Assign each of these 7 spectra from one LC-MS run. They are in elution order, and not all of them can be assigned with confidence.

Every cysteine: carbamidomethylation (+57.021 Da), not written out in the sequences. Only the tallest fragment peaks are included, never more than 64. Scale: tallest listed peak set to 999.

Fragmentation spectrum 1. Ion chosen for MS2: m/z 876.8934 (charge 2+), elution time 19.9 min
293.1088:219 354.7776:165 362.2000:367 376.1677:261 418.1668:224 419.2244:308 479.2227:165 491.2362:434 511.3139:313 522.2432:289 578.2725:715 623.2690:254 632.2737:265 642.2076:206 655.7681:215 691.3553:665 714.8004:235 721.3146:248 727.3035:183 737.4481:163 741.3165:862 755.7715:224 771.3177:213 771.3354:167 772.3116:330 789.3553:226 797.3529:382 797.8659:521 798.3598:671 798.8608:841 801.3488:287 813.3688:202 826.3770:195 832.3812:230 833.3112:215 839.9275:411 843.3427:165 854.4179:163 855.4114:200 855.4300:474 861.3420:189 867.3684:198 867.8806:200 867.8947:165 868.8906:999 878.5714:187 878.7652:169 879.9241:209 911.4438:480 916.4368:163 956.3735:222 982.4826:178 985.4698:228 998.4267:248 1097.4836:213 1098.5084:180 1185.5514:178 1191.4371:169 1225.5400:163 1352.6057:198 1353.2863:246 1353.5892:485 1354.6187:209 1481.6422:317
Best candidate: TGIEQ[Ammonia-loss]GSDAGYLSESQK
Conf.: likely, 70%
Identified fragments:
293.1088 219 unknown
354.7776 165 unknown
362.2000 367 y3
376.1677 261 unknown
418.1668 224 unknown
419.2244 308 unknown
479.2227 165 unknown
491.2362 434 y4
511.3139 313 unknown
522.2432 289 unknown
578.2725 715 y5
623.2690 254 unknown
632.2737 265 unknown
642.2076 206 unknown
655.7681 215 unknown
691.3553 665 y6
714.8004 235 unknown
721.3146 248 unknown
727.3035 183 unknown
737.4481 163 unknown
741.3165 862 y14++
755.7715 224 unknown
771.3177 213 b8
771.3354 167 unknown
772.3116 330 unknown
789.3553 226 y15-NH3++
797.3529 382 unknown
797.8659 521 y15++
798.3598 671 unknown
798.8608 841 unknown
801.3488 287 unknown
813.3688 202 unknown
826.3770 195 y16++
832.3812 230 unknown
833.3112 215 unknown
839.9275 411 unknown
843.3427 165 unknown
854.4179 163 y7
855.4114 200 unknown
855.4300 474 unknown
861.3420 189 unknown
867.3684 198 unknown
867.8806 200 unknown
867.8947 165 p-H2O++
868.8906 999 unknown
878.5714 187 unknown
878.7652 169 unknown
879.9241 209 unknown
911.4438 480 y8
916.4368 163 unknown
956.3735 222 unknown
982.4826 178 y9
985.4698 228 unknown
998.4267 248 unknown
1097.4836 213 unknown
1098.5084 180 unknown
1185.5514 178 unknown
1191.4371 169 unknown
1225.5400 163 unknown
1352.6057 198 y13
1353.2863 246 unknown
1353.5892 485 unknown
1354.6187 209 unknown
1481.6422 317 y14

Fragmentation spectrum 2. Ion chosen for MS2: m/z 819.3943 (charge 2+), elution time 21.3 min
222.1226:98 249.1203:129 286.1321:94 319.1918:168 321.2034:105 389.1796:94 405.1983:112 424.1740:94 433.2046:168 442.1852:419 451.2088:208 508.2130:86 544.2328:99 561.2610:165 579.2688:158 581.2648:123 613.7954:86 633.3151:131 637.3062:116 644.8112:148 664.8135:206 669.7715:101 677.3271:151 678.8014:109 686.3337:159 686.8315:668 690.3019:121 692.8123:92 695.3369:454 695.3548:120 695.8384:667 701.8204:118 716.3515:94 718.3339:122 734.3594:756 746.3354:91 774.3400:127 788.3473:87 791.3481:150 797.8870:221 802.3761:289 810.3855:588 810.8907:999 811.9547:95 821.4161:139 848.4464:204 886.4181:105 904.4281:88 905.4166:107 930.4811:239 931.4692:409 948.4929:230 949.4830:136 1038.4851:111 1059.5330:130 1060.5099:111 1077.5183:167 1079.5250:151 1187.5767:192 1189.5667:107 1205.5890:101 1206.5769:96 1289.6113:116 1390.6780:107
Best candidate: TFT[Dehydrated]TQETITNAETAK
Conf.: toss-up, 50%
Runners-up: TFTT[Dehydrated]QETITNAETAK (long shot, 30%); TFTTQE[Dehydrated]TITNAETAK (long shot, 5%)
Identified fragments (best match):
222.1226 98 unknown
249.1203 129 b2
286.1321 94 unknown
319.1918 168 y3
321.2034 105 unknown
389.1796 94 unknown
405.1983 112 unknown
424.1740 94 unknown
433.2046 168 b4
442.1852 419 int. T[Dehydrated]TQE
451.2088 208 unknown
508.2130 86 unknown
544.2328 99 b5-NH3
561.2610 165 b5
579.2688 158 unknown
581.2648 123 unknown
613.7954 86 unknown
633.3151 131 y6
637.3062 116 unknown
644.8112 148 y12-H2O++
664.8135 206 unknown
669.7715 101 unknown
677.3271 151 unknown
678.8014 109 unknown
686.3337 159 y13-H2O++
686.8315 668 y13-NH3++
690.3019 121 b6
692.8123 92 unknown
695.3369 454 y13++
695.3548 120 unknown
695.8384 667 y13++ isotope
701.8204 118 unknown
716.3515 94 y7-H2O
718.3339 122 unknown
734.3594 756 y7
746.3354 91 unknown
774.3400 127 unknown
788.3473 87 unknown
791.3481 150 b7
797.8870 221 unknown
802.3761 289 unknown
810.3855 588 p-H2O++
810.8907 999 p-NH3++
811.9547 95 unknown
821.4161 139 unknown
848.4464 204 unknown
886.4181 105 b8-H2O
904.4281 88 b8
905.4166 107 unknown
930.4811 239 y9-H2O
931.4692 409 y9-NH3
948.4929 230 y9
949.4830 136 unknown
1038.4851 111 unknown
1059.5330 130 y10-H2O
1060.5099 111 y10-NH3
1077.5183 167 y10
1079.5250 151 unknown
1187.5767 192 y11-H2O
1189.5667 107 unknown
1205.5890 101 y11
1206.5769 96 unknown
1289.6113 116 y12-NH3
1390.6780 107 unknown

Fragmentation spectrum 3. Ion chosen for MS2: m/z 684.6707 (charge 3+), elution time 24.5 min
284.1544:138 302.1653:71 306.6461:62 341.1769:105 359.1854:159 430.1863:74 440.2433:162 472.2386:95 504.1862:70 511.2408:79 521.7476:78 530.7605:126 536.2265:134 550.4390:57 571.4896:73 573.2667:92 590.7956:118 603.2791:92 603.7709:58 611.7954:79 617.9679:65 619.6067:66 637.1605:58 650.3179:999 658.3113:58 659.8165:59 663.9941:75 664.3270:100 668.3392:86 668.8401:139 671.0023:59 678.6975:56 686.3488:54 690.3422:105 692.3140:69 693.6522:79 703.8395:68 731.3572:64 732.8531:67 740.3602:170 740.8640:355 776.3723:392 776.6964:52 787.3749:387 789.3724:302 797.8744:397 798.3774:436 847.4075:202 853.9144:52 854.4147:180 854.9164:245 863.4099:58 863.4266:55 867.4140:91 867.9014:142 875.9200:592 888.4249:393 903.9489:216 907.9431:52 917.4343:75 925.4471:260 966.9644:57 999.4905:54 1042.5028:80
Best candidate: TTVGVDGSLYK[Carbamyl]THPQYSR
Conf.: likely, 80%
Identified fragments:
284.1544 138 b3-H2O
302.1653 71 b3
306.6461 62 unknown
341.1769 105 b4-H2O
359.1854 159 b4
430.1863 74 unknown
440.2433 162 b5-H2O
472.2386 95 unknown
504.1862 70 unknown
511.2408 79 unknown
521.7476 78 y8-NH3++
530.7605 126 unknown
536.2265 134 unknown
550.4390 57 unknown
571.4896 73 unknown
573.2667 92 int. YK[Carbamyl]TH
590.7956 118 unknown
603.2791 92 y9-NH3++
603.7709 58 unknown
611.7954 79 y9++
617.9679 65 unknown
619.6067 66 unknown
637.1605 58 unknown
650.3179 999 y5
658.3113 58 unknown
659.8165 59 y10-NH3++
663.9941 75 unknown
664.3270 100 unknown
668.3392 86 y10++
668.8401 139 y10++ isotope
671.0023 59 unknown
678.6975 56 unknown
686.3488 54 unknown
690.3422 105 unknown
692.3140 69 unknown
693.6522 79 unknown
703.8395 68 unknown
731.3572 64 y12-H2O++
732.8531 67 unknown
740.3602 170 y12++
740.8640 355 unknown
776.3723 392 unknown
776.6964 52 unknown
787.3749 387 y6
789.3724 302 unknown
797.8744 397 y13++
798.3774 436 y13++ isotope
847.4075 202 y14++
853.9144 52 unknown
854.4147 180 unknown
854.9164 245 unknown
863.4099 58 unknown
863.4266 55 unknown
867.4140 91 y15-NH3++
867.9014 142 unknown
875.9200 592 y15++
888.4249 393 y7
903.9489 216 unknown
907.9431 52 unknown
917.4343 75 unknown
925.4471 260 y16++
966.9644 57 y17-H2O++
999.4905 54 unknown
1042.5028 80 y8-NH3

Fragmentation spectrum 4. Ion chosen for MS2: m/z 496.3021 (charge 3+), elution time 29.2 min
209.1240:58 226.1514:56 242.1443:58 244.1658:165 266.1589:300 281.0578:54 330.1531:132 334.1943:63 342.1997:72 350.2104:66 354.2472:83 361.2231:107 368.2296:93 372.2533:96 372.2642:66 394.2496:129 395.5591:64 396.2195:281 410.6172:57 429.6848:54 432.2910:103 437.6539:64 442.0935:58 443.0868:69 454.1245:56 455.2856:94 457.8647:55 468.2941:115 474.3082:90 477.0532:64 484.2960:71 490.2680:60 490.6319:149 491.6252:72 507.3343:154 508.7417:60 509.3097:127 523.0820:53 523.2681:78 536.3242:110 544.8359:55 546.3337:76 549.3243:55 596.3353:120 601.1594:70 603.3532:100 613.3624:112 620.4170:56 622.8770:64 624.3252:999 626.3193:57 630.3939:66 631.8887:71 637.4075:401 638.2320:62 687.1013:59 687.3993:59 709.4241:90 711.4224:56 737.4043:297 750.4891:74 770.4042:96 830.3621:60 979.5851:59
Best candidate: QT[Dehydrated]ALVELLKHKPK
Conf.: likely, 70%
Runners-up: QTALVE[Dehydrated]LLKHKPK (long shot, 15%)
Identified fragments (best match):
209.1240 58 unknown
226.1514 56 y2-H2O
242.1443 58 unknown
244.1658 165 y2
266.1589 300 unknown
281.0578 54 unknown
330.1531 132 unknown
334.1943 63 unknown
342.1997 72 int. LVE
350.2104 66 unknown
354.2472 83 y3-H2O
361.2231 107 unknown
368.2296 93 unknown
372.2533 96 unknown
372.2642 66 y3
394.2496 129 int. KHK
395.5591 64 unknown
396.2195 281 b4
410.6172 57 unknown
429.6848 54 unknown
432.2910 103 y7++
437.6539 64 unknown
442.0935 58 unknown
443.0868 69 unknown
454.1245 56 unknown
455.2856 94 unknown
457.8647 55 unknown
468.2941 115 unknown
474.3082 90 unknown
477.0532 64 unknown
484.2960 71 unknown
490.2680 60 unknown
490.6319 149 p-NH3+++
491.6252 72 unknown
507.3343 154 int. LKHK
508.7417 60 unknown
509.3097 127 y4
523.0820 53 unknown
523.2681 78 unknown
536.3242 110 unknown
544.8359 55 unknown
546.3337 76 y9++
549.3243 55 b10-H2O++
596.3353 120 a6
601.1594 70 unknown
603.3532 100 unknown
613.3624 112 b11-H2O++
620.4170 56 unknown
622.8770 64 unknown
624.3252 999 b6
626.3193 57 unknown
630.3939 66 unknown
631.8887 71 unknown
637.4075 401 y5
638.2320 62 unknown
687.1013 59 unknown
687.3993 59 unknown
709.4241 90 unknown
711.4224 56 unknown
737.4043 297 b7
750.4891 74 y6
770.4042 96 unknown
830.3621 60 unknown
979.5851 59 unknown

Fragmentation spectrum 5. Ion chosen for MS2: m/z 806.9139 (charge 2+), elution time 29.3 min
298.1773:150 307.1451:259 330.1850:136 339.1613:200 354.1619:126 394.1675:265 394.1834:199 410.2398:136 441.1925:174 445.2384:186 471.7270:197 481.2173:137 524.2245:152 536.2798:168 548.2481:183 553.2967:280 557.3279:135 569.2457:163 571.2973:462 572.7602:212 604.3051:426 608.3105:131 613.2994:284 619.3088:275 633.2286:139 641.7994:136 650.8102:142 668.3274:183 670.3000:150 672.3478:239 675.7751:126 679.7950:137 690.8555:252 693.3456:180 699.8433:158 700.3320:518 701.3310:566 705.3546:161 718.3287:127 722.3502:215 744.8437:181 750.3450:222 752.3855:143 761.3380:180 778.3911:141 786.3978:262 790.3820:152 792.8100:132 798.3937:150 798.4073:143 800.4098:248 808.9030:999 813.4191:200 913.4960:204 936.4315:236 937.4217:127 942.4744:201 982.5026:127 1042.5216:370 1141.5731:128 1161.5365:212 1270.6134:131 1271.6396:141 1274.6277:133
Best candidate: TLQEVTQLSQE[Dehydrated]AQR
Conf.: likely, 70%
Runners-up: TLQEVTQLS[Dehydrated]QEAQR (long shot, 10%)
Identified fragments (best match):
298.1773 150 unknown
307.1451 259 unknown
330.1850 136 unknown
339.1613 200 unknown
354.1619 126 unknown
394.1675 265 unknown
394.1834 199 unknown
410.2398 136 unknown
441.1925 174 unknown
445.2384 186 unknown
471.7270 197 unknown
481.2173 137 unknown
524.2245 152 unknown
536.2798 168 unknown
548.2481 183 unknown
553.2967 280 b5-H2O
557.3279 135 unknown
569.2457 163 unknown
571.2973 462 b5
572.7602 212 unknown
604.3051 426 unknown
608.3105 131 unknown
613.2994 284 y5
619.3088 275 unknown
633.2286 139 unknown
641.7994 136 unknown
650.8102 142 unknown
668.3274 183 unknown
670.3000 150 unknown
672.3478 239 b6
675.7751 126 unknown
679.7950 137 unknown
690.8555 252 y12-H2O++
693.3456 180 unknown
699.8433 158 y12++
700.3320 518 y6
701.3310 566 unknown
705.3546 161 unknown
718.3287 127 unknown
722.3502 215 unknown
744.8437 181 unknown
750.3450 222 unknown
752.3855 143 unknown
761.3380 180 unknown
778.3911 141 unknown
786.3978 262 unknown
790.3820 152 unknown
792.8100 132 unknown
798.3937 150 unknown
798.4073 143 p-NH3++
800.4098 248 b7
808.9030 999 unknown
813.4191 200 y7
913.4960 204 b8
936.4315 236 unknown
937.4217 127 unknown
942.4744 201 unknown
982.5026 127 b9-H2O
1042.5216 370 y9
1141.5731 128 y10
1161.5365 212 unknown
1270.6134 131 y11
1271.6396 141 unknown
1274.6277 133 unknown

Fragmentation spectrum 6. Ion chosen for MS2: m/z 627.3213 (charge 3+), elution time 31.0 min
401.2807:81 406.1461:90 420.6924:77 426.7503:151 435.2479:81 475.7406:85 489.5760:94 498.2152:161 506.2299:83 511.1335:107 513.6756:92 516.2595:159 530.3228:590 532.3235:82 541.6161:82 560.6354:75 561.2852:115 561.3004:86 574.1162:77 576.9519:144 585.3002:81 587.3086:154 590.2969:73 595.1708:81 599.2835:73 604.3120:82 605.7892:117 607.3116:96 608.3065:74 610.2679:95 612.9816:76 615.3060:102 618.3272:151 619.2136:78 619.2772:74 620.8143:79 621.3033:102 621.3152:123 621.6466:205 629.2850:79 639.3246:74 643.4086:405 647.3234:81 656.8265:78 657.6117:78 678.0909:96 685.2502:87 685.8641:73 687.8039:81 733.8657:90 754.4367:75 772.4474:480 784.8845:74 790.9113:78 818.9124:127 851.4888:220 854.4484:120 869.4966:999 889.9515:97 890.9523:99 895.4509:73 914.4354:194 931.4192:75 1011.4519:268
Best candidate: HHLGAATPEN[Ammonia-loss]PEIELLR
Conf.: likely, 75%
Identified fragments:
401.2807 81 y3
406.1461 90 unknown
420.6924 77 unknown
426.7503 151 unknown
435.2479 81 y7++
475.7406 85 unknown
489.5760 94 unknown
498.2152 161 unknown
506.2299 83 b10++
511.1335 107 unknown
513.6756 92 unknown
516.2595 159 b5
530.3228 590 y4
532.3235 82 unknown
541.6161 82 unknown
560.6354 75 unknown
561.2852 115 unknown
561.3004 86 unknown
574.1162 77 unknown
576.9519 144 unknown
585.3002 81 unknown
587.3086 154 unknown
590.2969 73 unknown
595.1708 81 unknown
599.2835 73 unknown
604.3120 82 unknown
605.7892 117 unknown
607.3116 96 unknown
608.3065 74 unknown
610.2679 95 b12-H2O++
612.9816 76 unknown
615.3060 102 unknown
618.3272 151 unknown
619.2136 78 unknown
619.2772 74 b12++
620.8143 79 unknown
621.3033 102 unknown
621.3152 123 p-H2O+++
621.6466 205 p-NH3+++
629.2850 79 unknown
639.3246 74 unknown
643.4086 405 y5
647.3234 81 y11++
656.8265 78 unknown
657.6117 78 unknown
678.0909 96 unknown
685.2502 87 unknown
685.8641 73 unknown
687.8039 81 unknown
733.8657 90 unknown
754.4367 75 y6-H2O
772.4474 480 y6
784.8845 74 unknown
790.9113 78 unknown
818.9124 127 unknown
851.4888 220 y7-H2O
854.4484 120 unknown
869.4966 999 y7
889.9515 97 unknown
890.9523 99 unknown
895.4509 73 unknown
914.4354 194 b9
931.4192 75 unknown
1011.4519 268 b10

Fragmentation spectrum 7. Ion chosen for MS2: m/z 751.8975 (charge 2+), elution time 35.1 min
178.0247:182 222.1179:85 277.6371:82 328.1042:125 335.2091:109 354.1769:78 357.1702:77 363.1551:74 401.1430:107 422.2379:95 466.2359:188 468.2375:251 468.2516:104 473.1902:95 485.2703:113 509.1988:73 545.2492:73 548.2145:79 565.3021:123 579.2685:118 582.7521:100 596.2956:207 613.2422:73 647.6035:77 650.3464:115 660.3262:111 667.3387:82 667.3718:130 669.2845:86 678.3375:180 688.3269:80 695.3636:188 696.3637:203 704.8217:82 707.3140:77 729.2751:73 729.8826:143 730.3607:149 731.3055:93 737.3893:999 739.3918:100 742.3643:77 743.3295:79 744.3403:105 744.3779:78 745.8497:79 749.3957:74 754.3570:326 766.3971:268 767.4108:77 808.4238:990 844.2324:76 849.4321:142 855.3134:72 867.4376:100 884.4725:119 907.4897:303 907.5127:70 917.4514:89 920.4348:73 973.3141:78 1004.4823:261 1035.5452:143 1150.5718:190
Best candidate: [Glu->pyro-Glu]-EKLDQVATAVYQR
Conf.: likely, 70%
Identified fragments:
178.0247 182 unknown
222.1179 85 b2-H2O
277.6371 82 unknown
328.1042 125 unknown
335.2091 109 unknown
354.1769 78 unknown
357.1702 77 int. LDQ
363.1551 74 unknown
401.1430 107 unknown
422.2379 95 unknown
466.2359 188 y3
468.2375 251 b4
468.2516 104 unknown
473.1902 95 unknown
485.2703 113 unknown
509.1988 73 unknown
545.2492 73 unknown
548.2145 79 unknown
565.3021 123 y4
579.2685 118 b5-NH3
582.7521 100 unknown
596.2956 207 b5
613.2422 73 unknown
647.6035 77 unknown
650.3464 115 unknown
660.3262 111 unknown
667.3387 82 unknown
667.3718 130 a6
669.2845 86 unknown
678.3375 180 b6-NH3
688.3269 80 unknown
695.3636 188 b6
696.3637 203 unknown
704.8217 82 unknown
707.3140 77 unknown
729.2751 73 unknown
729.8826 143 unknown
730.3607 149 unknown
731.3055 93 unknown
737.3893 999 y6
739.3918 100 unknown
742.3643 77 unknown
743.3295 79 unknown
744.3403 105 unknown
744.3779 78 unknown
745.8497 79 unknown
749.3957 74 unknown
754.3570 326 unknown
766.3971 268 b7
767.4108 77 unknown
808.4238 990 y7
844.2324 76 unknown
849.4321 142 b8-H2O
855.3134 72 unknown
867.4376 100 unknown
884.4725 119 unknown
907.4897 303 y8
907.5127 70 unknown
917.4514 89 unknown
920.4348 73 unknown
973.3141 78 unknown
1004.4823 261 unknown
1035.5452 143 y9
1150.5718 190 y10

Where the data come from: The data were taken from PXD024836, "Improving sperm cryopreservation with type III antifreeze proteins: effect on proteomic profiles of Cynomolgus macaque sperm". The sample: organism: Macaca fascicularis; material: sperm. The digestion used trypsin. The instrument in this experiment was timsTOF Pro.